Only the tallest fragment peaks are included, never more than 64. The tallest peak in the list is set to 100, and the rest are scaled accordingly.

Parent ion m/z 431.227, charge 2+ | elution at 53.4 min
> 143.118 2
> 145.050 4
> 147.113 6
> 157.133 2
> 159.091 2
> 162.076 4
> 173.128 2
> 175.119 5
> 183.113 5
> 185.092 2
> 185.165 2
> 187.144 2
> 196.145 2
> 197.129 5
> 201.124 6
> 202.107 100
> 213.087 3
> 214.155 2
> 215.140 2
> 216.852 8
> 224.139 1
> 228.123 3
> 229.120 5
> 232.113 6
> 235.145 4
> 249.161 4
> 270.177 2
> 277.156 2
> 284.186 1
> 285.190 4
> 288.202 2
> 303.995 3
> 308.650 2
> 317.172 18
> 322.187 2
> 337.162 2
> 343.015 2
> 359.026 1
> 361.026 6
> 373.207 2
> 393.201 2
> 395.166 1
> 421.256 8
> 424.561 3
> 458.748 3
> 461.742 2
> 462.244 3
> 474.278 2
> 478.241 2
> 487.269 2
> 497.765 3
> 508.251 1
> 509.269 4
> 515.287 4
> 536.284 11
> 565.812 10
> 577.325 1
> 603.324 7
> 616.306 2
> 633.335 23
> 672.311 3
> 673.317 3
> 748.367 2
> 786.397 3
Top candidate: IDPDVFR
Estimated confidence: confident
PTMs: none; Theoretical neutral mass: 860.4392 Da; Intensity explained: 25%; Measured neutral mass: 860.439 Da; Stretches of unproven order: none
Peak labels: 175.119 is y1 | 201.124 is a2 | 229.120 is b2 | 317.172 is y5 2+ | 322.187 is y2 | 421.256 is y3 | 536.284 is y4 | 616.306 is y5-NH3 | 633.335 is y5 | 748.367 is y6

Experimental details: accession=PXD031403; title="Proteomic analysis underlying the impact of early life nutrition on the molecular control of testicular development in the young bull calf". Organism of origin: Bos taurus. Sample conditions: material: testes parenchyma. Protein digestion was performed with trypsin. The peptide ions were fragmented by HCD; the mass spectrometer was Q Exactive.